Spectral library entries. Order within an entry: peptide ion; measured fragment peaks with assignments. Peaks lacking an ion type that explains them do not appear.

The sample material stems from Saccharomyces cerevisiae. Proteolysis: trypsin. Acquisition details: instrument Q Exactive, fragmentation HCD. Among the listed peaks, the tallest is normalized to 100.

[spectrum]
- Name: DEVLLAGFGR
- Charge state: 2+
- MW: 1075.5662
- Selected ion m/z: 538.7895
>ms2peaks
86.097  100 (L/I immonium),
120.081  38 (F immonium),
175.119  31 (y1),
217.081  17 (a2),
245.077  95 (b2),
344.145  84 (b3),
436.230  31 (y4),
457.228  14 (b4),
507.265  50 (y5),
620.349  77 (y6),
733.434  49 (y7)
Match confidence: almost certain, 99%

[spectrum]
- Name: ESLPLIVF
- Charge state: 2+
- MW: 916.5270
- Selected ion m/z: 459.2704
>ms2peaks
70.066  14 (P immonium),
72.081  100 (V immonium),
86.097  36 (L/I immonium),
120.081  66 (F immonium),
166.086  88 (y1),
183.149  18 (int LP-CO),
211.144  35 (int LP),
265.154  19 (y2),
324.227  24 (int LPL),
409.208  15 (b4-H2O),
427.220  4 (b4),
512.305  4 (a5),
522.290  14 (b5-H2O),
540.302  12 (b5),
653.384  3 (b6)
Match confidence: highly likely, 95%